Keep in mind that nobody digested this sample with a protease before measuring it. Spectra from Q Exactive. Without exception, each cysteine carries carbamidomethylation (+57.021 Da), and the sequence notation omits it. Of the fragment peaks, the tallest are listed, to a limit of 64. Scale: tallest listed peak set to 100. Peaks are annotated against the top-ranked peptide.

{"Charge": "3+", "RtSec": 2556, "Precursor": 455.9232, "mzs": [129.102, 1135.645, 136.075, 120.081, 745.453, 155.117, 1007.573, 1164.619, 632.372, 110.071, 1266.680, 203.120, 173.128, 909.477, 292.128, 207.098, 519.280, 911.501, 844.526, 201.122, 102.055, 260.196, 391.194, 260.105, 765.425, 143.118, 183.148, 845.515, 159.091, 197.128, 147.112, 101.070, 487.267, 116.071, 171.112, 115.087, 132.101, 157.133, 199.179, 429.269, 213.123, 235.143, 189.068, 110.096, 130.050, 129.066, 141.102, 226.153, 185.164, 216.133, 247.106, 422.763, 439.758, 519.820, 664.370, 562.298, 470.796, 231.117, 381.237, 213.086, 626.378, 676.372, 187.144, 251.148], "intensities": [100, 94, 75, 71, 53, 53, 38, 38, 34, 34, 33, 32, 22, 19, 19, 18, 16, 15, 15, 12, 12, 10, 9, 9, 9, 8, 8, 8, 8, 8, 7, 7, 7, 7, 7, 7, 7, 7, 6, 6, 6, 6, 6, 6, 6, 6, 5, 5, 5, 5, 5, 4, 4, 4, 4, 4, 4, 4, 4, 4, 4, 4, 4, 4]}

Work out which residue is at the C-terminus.
It is serine (S).

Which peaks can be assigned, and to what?
391.194	y3
519.280	y4
632.372	y5
745.453	y6
844.526	y7
422.763	y7^2+
1007.573	y8
1135.645	y10
1266.680	y11
231.117	b2
203.120	a2
260.105	int(MGA)
292.128	int(GAY)
102.055	immonium E
136.075	immonium Y

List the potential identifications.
{"VMGAYVLLKRES": 0.99}

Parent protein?
Signal peptidase complex catalytic subunit SEC11C (Sec11c, Q9D8V7), residues 181 to 192.

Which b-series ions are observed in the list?
b2.

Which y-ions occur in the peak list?
y3, y4, y5, y6, y7, y8, y10 and y11.